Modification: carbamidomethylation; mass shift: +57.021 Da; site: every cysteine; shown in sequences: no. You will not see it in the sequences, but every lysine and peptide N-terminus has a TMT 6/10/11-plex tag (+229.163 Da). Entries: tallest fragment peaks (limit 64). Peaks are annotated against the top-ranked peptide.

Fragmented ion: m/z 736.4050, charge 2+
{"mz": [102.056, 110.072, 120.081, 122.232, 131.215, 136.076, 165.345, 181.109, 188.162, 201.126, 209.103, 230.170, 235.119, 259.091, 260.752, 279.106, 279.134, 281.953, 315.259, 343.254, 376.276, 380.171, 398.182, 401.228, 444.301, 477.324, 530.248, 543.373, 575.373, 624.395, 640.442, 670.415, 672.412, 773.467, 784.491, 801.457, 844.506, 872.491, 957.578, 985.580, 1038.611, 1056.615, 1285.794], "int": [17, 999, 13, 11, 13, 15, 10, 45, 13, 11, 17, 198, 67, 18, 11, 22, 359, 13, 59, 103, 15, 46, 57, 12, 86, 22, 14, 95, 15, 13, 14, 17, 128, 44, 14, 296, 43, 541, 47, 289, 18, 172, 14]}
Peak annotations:
- y2, 279.13
- b1, 343.25
- b2, 444.30
- b3, 543.37
- b4, 672.41
- b5, 801.46
- b6, 872.49
- b7, 985.58
- b8, 1056.62
- y3-H2O, 398.18
- b8-H2O, 1038.61
- a1, 315.26
- a5, 773.47
- a7, 957.58
- internal AH-CO, 181.11
- internal AH, 209.10
- internal HP, 235.12
- internal EE, 259.09
- Imm-E, 102.06
- Imm-H, 110.07
- Imm-Y, 136.08
- cleaved tag, 230.17
Matches: {"ITVEEALAHPY": "high, 99%"}
Formula: C65[13C]4H107N14[15N]O20; Theoretical neutral mass: 1470.7921 Da; Backbone bonds with an ion: 9 of 10; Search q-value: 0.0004; From protein: Mitogen-activated protein kinase 3 (MAPK3, P27361); Taxon: Homo sapiens; Stretches of unproven order: P10-Y11

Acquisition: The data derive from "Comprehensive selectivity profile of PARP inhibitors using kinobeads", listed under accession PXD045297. The sample analysed here came from Homo sapiens. Experimental condition: material: lysate mix of HEK293, K-562, HepG2 cells and placenta; method: kinobeads pull-down, TMT labelled. Enzyme used for proteolysis: trypsin.